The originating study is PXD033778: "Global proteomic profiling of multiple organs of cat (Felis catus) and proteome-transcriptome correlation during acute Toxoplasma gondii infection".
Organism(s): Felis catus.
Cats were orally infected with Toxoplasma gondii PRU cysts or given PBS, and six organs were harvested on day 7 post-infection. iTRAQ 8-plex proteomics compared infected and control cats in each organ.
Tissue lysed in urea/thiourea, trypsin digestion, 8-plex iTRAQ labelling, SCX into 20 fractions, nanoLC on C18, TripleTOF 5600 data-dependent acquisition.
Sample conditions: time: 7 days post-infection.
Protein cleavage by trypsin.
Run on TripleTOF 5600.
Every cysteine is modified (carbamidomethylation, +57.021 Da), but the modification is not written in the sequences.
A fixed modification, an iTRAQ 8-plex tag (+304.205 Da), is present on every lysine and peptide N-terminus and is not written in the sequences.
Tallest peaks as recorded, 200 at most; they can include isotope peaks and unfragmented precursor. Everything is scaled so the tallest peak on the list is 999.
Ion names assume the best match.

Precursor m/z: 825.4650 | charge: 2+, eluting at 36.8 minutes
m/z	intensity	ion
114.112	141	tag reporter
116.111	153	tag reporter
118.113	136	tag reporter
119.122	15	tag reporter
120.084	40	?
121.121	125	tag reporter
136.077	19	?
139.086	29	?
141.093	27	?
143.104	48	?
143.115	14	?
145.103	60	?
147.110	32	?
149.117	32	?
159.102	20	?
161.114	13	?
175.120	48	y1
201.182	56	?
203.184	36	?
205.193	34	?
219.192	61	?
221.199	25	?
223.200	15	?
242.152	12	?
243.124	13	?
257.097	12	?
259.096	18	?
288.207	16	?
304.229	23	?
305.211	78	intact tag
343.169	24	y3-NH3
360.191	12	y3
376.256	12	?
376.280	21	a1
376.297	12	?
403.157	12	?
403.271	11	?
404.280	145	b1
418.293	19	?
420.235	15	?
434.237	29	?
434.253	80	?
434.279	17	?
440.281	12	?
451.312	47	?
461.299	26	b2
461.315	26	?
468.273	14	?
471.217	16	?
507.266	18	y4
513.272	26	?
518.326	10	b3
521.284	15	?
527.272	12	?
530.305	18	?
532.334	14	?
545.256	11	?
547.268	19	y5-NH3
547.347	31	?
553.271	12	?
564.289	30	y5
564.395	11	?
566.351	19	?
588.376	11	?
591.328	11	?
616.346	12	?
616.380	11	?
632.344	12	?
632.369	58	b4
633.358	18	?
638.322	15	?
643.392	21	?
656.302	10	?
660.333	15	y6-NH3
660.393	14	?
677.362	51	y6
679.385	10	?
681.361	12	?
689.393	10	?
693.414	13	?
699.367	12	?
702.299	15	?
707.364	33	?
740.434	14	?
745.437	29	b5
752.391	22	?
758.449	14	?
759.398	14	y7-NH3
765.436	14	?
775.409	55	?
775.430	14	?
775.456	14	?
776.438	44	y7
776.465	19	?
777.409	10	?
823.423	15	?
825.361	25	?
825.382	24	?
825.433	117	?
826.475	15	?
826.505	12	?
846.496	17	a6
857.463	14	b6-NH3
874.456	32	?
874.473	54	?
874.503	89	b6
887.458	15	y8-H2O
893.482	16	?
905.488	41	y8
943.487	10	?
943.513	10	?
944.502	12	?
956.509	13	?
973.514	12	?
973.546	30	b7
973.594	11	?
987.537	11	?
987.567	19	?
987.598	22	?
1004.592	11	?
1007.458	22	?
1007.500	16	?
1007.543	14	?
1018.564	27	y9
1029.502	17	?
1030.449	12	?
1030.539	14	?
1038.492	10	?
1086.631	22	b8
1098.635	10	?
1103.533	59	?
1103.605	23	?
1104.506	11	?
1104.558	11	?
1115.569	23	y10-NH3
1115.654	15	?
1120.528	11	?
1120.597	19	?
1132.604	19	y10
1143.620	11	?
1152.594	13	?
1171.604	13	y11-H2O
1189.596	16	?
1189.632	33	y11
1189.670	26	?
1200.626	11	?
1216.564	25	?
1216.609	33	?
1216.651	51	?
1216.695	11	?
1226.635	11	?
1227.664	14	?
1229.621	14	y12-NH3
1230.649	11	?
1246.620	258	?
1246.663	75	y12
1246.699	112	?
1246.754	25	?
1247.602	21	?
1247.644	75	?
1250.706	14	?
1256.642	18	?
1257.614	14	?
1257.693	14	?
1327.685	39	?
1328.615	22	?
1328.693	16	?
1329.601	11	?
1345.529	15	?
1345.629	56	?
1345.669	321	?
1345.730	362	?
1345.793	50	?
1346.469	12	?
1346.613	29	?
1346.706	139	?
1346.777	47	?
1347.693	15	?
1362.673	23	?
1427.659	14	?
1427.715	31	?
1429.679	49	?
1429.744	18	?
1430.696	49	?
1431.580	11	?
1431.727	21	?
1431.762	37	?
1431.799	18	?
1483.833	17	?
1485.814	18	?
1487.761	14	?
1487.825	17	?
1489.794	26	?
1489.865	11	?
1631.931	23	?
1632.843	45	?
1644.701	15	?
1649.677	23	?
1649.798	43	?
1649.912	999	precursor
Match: VGGNIEVLGFNAR (high, 99%)
Modified residues: only the fixed ones | Molecular formula: C66[13C]7H120N21[15N]O21 | Calculated mass: 1648.9204 Da | Explained intensity: 36% | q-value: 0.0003 | Precursor neutral mass: 1648.915 Da | Residues the ladder does not order: N11-A12